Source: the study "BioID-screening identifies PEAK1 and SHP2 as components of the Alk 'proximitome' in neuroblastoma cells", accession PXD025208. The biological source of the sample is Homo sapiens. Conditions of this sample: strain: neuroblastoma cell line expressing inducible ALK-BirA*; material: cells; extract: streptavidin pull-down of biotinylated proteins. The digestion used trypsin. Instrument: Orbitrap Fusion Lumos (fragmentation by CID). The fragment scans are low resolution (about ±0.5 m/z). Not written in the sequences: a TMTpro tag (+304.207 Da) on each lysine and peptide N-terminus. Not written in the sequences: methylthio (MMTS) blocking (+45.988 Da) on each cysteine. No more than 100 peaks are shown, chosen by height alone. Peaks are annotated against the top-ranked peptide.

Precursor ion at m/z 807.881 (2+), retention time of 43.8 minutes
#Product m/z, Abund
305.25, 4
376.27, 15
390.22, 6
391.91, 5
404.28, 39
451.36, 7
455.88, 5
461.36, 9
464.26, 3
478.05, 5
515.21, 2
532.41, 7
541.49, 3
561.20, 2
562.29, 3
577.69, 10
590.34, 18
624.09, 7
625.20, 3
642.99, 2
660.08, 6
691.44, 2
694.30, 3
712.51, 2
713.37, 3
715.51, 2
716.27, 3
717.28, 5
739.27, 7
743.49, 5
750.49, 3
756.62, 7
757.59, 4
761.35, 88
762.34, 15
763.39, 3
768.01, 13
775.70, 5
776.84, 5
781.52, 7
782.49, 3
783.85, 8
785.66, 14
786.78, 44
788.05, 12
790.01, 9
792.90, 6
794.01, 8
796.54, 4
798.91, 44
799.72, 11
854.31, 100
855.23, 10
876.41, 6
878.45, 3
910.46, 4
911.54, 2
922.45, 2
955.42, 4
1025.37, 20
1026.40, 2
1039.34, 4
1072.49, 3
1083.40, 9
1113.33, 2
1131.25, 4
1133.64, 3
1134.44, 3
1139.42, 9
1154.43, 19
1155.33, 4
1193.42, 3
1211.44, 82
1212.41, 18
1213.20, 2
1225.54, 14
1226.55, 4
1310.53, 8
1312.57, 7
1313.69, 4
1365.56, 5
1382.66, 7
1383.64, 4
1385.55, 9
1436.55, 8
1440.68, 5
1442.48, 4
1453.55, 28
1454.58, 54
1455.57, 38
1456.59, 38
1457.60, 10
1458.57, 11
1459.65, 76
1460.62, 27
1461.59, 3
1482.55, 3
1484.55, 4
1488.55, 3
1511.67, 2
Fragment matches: 390.22 y4, 761.35 y8, 876.41 y9 +D, 1025.37 y10 +C, 1154.43 y11 +E, 577.69 y11^2, 1211.44 y12 +G, 404.28 b1 +V, 590.34 b3 +GE, 739.27 b4 +C, 854.31 b5 +D, 955.42 b6 +T, 1083.40 b7 +Q, 1225.54 b9 +AA, 1312.57 b10 +S, 1440.68 b12 +AG, 515.21 y6-NH3, 1193.42 y12-H2O, 1365.56 b11-H2O, 376.27 a1, 562.29 a3, 461.36 b2 or y5, 798.91 p-H2O^2, 762.34 y8 13C, 855.23 b5 13C, 1026.40 y10 13C, 1155.33 y11 13C, 1212.41 y12 13C, 1226.55 b9 13C, 1313.69 b10 13C
Likeliest peptide: VGECDTQAASAGR [99%]
Theoretical neutral mass: 1613.7462 Da
Matched intensity: 48%
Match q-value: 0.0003
Protein: Kinesin-like protein KIF26A (KIF26A, Q9ULI4)
Organism: Homo sapiens
Precursor neutral mass: 1613.747 Da
Stretches of unproven order: A11-G12